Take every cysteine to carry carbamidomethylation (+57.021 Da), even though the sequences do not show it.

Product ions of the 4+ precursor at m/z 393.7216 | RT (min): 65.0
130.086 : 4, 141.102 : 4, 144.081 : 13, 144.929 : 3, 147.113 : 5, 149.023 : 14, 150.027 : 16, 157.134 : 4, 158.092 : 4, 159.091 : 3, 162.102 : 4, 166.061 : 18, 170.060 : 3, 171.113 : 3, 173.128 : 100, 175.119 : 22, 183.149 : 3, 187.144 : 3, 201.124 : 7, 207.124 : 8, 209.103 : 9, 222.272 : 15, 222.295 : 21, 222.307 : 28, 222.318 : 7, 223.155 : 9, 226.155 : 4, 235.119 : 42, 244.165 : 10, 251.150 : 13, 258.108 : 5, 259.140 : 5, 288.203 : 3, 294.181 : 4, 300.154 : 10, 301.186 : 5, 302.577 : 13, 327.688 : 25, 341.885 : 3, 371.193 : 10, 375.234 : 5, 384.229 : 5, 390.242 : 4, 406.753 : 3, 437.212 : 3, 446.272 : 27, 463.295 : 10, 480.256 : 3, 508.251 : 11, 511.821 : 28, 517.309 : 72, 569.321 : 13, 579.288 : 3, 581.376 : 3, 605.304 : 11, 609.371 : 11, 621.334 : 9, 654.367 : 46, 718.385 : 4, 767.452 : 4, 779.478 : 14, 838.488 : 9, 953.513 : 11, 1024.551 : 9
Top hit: TVPHLADAIHAAVTR (99%)
Mods: none
Formula: C69H114N22O20
Precursor error: -0.4 ppm
Explained intensity: 61%
Bond coverage: 11 of 14
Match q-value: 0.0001
Species: Cajanus cajan
Measured neutral mass: 1570.857 Da
Fragment matches: 173.13: a2+ | 517.31: y5+ | 654.37: y6+ | 235.12: internal PH | 446.27: y4+ | 327.69: y6++ | 175.12: y1+ | 569.32: y11++ | 251.15: internal HL | 953.51: y9+ | 605.30: internal PHLADA | 371.19: internal LADA | 300.15: internal LAD | 1024.55: y10+ | 209.10: internal HA | 223.16: internal HL-CO | 838.49: y8+ | 207.12: internal PH-CO | 201.12: b2+ | 384.23: y7++ | 375.23: y3+ | 259.14: y2-NH3+ | 258.11: internal ADA | 767.45: y7+ | 158.09: y1-NH3+ | 437.21: internal HLAD | 171.11: internal AV

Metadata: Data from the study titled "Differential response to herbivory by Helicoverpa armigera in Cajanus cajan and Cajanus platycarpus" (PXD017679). Organism(s): Cajanus cajan. Leaf proteomes of pod borer susceptible Cajanus cajan and resistant wild relative Cajanus platycarpus are compared after Helicoverpa armigera herbivory. The design likely includes control and herbivore-fed leaves at time points such as 96 h. The sample: material: leaf. Protein cleavage by trypsin. Run on Q Exactive HF.